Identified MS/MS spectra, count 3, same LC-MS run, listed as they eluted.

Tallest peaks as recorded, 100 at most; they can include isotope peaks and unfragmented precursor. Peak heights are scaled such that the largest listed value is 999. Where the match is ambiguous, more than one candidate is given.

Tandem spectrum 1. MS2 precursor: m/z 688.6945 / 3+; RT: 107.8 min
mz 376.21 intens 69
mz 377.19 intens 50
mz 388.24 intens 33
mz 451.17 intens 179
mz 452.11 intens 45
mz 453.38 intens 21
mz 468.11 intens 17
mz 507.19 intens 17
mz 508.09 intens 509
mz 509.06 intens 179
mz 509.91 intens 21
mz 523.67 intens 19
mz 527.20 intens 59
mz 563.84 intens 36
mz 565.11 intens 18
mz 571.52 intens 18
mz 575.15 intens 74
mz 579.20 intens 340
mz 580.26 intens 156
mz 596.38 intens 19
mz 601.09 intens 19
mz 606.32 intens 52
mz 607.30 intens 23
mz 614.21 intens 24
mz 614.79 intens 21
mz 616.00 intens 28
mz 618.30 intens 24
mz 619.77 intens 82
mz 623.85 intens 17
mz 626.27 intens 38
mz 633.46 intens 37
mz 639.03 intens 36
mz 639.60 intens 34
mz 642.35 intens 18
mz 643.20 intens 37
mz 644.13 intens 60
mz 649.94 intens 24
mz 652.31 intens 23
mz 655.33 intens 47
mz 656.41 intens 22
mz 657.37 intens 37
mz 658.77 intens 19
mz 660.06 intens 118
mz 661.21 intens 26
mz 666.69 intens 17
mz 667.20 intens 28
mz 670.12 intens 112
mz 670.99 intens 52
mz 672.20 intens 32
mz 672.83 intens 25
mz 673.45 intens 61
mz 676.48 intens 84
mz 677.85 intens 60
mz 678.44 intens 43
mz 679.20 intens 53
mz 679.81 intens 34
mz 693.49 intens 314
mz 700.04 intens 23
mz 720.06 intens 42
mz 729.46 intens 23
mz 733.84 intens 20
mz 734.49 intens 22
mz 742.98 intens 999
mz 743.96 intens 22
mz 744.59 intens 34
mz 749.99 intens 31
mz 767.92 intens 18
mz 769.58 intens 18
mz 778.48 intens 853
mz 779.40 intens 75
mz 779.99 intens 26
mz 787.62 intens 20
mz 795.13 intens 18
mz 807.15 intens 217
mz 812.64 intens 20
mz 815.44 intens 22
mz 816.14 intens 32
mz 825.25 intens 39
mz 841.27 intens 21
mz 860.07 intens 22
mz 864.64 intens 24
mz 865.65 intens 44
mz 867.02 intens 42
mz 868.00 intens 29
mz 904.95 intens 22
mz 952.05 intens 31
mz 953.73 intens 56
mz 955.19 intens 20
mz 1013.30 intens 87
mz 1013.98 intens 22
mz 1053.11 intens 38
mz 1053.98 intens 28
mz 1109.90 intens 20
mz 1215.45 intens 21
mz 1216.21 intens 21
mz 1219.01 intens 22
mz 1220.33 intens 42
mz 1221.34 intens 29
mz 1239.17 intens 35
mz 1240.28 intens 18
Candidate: (+304.21)-GDNEFGEGQFVAGK(+304.21) isolated at M+1
Confidence: 0.99
Molecular formula: C79[13C]14H141N19[15N]4O29; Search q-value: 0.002; Neutral mass: 2063.062 Da (M+1 peak); Order not fixed by the main ion series: G1-Q9
Fragment ions:
  451.17 y1
  508.09 y2
  579.20 y3
  678.44 y4
  619.77 b9++
  693.49 b10++
  742.98 b11++
  778.48 b12++
  807.15 b13++
  452.11 y1 13C
  509.06 y2 13C
  580.26 y3 13C

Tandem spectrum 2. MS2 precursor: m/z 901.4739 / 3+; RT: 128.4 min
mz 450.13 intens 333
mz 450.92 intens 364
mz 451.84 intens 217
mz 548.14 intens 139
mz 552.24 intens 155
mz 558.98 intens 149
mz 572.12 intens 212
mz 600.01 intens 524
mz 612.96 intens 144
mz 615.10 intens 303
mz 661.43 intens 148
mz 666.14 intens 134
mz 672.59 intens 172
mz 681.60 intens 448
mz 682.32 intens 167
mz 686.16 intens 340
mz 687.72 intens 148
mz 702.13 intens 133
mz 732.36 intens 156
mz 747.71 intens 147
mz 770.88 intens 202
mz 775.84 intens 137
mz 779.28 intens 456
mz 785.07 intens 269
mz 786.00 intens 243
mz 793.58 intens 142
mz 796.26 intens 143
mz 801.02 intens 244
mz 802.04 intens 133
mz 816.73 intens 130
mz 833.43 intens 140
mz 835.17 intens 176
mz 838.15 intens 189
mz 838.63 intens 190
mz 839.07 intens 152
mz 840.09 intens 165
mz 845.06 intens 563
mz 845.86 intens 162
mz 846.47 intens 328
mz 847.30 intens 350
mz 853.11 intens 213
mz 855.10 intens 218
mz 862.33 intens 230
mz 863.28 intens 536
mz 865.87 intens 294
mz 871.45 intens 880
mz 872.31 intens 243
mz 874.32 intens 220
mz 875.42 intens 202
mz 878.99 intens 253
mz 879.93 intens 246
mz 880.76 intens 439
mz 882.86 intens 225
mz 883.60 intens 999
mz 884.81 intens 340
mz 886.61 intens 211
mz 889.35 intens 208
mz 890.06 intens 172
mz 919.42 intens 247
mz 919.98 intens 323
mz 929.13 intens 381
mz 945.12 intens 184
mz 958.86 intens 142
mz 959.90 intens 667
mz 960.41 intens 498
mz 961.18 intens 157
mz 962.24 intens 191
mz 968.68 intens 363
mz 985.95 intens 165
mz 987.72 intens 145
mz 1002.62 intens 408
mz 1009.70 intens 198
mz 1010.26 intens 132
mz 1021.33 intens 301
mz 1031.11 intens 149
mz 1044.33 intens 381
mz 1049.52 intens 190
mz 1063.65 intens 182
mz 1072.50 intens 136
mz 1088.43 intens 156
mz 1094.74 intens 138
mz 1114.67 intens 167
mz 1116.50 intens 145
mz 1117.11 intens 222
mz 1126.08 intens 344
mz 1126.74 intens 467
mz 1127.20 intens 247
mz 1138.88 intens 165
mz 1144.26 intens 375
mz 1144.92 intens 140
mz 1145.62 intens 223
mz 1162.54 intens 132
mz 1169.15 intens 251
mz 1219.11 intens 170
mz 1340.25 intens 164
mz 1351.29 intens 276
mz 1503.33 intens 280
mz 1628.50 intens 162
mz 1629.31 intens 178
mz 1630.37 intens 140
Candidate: (+304.21)-GGELALDPSPVYNNANGNYK(+304.21) isolated at M+1
Confidence: 0.99
Molecular formula: C107[13C]14H187N27[15N]4O38; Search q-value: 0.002; Neutral mass: 2701.400 Da (M+1 peak); Order not fixed by the main ion series: G1-E3, A5-L6, P8-S9, P10-V11, N13-A15, G17-N18
Fragment ions:
  450.92 y1
  785.07 y4
  450.13 y5++
  779.28 y11++
  871.45 y13++
  929.13 y14++
  1021.33 y16++
  548.14 b3
  845.06 b6
  960.41 b7
  1144.26 b9
  1340.25 b11
  1503.33 b12
  958.86 b16++
  1044.33 b18++
  1126.08 b19++
  845.86 b6 13C

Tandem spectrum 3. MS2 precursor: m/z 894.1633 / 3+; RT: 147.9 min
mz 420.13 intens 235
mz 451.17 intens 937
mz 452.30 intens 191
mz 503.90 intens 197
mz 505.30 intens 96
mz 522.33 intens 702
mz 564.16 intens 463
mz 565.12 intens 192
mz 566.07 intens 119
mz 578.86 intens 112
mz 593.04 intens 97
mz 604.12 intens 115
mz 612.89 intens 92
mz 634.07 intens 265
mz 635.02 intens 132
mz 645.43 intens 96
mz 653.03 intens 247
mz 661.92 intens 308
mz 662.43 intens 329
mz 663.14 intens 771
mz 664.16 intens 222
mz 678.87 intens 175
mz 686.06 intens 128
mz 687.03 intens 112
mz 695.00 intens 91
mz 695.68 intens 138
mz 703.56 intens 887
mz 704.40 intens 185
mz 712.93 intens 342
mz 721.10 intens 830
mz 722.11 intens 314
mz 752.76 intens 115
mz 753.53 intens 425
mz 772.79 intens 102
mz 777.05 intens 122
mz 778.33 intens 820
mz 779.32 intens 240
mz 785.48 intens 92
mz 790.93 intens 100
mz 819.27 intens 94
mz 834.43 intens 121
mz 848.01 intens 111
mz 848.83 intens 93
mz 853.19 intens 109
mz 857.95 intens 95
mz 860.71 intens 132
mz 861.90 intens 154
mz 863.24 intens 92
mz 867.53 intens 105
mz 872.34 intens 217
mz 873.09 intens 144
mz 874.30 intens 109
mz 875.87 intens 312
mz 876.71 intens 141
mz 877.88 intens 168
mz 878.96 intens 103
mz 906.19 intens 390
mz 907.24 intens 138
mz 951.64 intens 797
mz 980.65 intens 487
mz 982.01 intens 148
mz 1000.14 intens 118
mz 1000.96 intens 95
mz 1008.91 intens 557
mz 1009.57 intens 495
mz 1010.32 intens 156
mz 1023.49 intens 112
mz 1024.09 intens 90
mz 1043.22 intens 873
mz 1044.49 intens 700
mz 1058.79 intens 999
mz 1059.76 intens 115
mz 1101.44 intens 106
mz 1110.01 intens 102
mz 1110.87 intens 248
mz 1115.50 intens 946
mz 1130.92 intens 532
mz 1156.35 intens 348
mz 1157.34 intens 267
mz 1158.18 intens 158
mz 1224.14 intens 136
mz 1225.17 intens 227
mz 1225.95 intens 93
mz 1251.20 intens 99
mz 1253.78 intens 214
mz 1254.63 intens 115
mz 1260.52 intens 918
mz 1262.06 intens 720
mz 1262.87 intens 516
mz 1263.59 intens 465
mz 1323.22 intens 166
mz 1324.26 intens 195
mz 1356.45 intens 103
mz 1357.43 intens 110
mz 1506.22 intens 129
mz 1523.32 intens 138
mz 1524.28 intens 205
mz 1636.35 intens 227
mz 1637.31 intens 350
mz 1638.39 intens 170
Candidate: (+304.21)-DTLSPYENVTVIHQDVLK(+304.21) isolated at M+1
Confidence: 0.95
Molecular formula: C108[13C]14H197N25[15N]4O37; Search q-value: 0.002; Neutral mass: 2679.468 Da (M+1 peak); Order not fixed by the main ion series: T2-L3, P5-E7
Fragment ions:
  451.17 y1
  564.16 y2
  663.14 y3
  778.33 y4
  906.19 y5
  1043.22 y6
  522.33 y6++
  1156.35 y7
  1356.45 y9
  678.87 y9++
  785.48 y11++
  1023.49 y15++
  1130.92 y17++
  420.13 b1
  634.07 b3
  721.10 b4
  1224.14 b8
  1323.22 b9
  662.43 b9++
  712.93 b10++
  1523.32 b11
  951.64 b14++
  1008.91 b15++
  1058.79 b16++
  1115.50 b17++
  703.56 b10-H2O++
  452.30 y1 13C
  565.12 y2 13C
  635.02 b3 13C
  664.16 y3 13C
  722.11 b4 13C
  779.32 y4 13C
  907.24 y5 13C
  1157.34 y7 13C
  1357.43 y9 13C

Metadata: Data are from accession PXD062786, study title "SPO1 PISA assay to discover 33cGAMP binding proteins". Sampled organism(s): Bacillus phage SPO1. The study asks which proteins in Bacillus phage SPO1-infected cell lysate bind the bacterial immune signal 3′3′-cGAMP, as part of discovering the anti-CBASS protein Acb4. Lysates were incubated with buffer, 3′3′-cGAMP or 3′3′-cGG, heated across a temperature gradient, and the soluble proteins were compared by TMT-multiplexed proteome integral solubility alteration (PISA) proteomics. Infected lysate plus ligand (200 µM) heated 48–58 °C; soluble fraction reduced, alkylated, precipitated, trypsin/LysC digested, TMTpro 16-plex labelled, pooled, high-pH fractionated (6); Orbitrap Eclipse with FAIMS, 180-min nanoLC, SPS-MS3 quantification. Experimental condition: material: phage-infected cell lysate; extract: soluble protein after heat treatment (PISA); multiplexed conditions: buffer control, 3′3′-cGAMP 200 µM, 3′3′-cGG 200 µM; heat gradient 48–58 °C. Peptides were produced with trypsin as the protease. Mass spectrometer: Orbitrap Eclipse. Fragmentation method: CID. Fragment tolerance: 0.5 m/z.